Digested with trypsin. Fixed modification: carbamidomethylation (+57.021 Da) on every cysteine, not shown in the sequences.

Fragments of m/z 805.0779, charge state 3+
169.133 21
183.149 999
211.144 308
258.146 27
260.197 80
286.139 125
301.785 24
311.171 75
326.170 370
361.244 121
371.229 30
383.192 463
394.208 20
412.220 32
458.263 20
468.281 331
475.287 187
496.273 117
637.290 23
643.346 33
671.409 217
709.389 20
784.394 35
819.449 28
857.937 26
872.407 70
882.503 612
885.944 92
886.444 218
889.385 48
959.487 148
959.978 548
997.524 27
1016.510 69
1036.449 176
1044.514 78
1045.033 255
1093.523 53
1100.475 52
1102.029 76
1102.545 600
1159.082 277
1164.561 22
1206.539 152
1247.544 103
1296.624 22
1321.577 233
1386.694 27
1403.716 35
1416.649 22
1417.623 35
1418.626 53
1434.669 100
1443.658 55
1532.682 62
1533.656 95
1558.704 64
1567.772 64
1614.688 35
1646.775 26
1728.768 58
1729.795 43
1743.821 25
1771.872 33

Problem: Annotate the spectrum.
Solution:
m/z 183.149: a2
m/z 211.144: b2
m/z 260.197: y2
m/z 286.139: internal-LDG
m/z 311.171: internal-NPV
m/z 326.170: b3
m/z 361.244: y3
m/z 383.192: b4
m/z 412.220: internal-PVNT
m/z 458.263: y4-17
m/z 468.281: a5
m/z 475.287: y4
m/z 496.273: b5
m/z 643.346: b6
m/z 671.409: y6
m/z 882.503: y8
m/z 885.944: y15^2
m/z 959.487: y16^2
m/z 997.524: y9
m/z 1044.514: y18^2
m/z 1093.523: y19-17^2
m/z 1102.029: y19^2
m/z 1386.694: y12-17
m/z 1403.716: y12

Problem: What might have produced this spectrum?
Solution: PLDGIFGFYSYRDPNPVNTLK
Reliability: 0.99

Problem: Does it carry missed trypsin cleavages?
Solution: Missed after R12; count 1.

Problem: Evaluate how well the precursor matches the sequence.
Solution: +0.2 ppm, based on a calculated m/z of 805.0777.

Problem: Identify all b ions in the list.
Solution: b2, b3, b4, b5 and b6.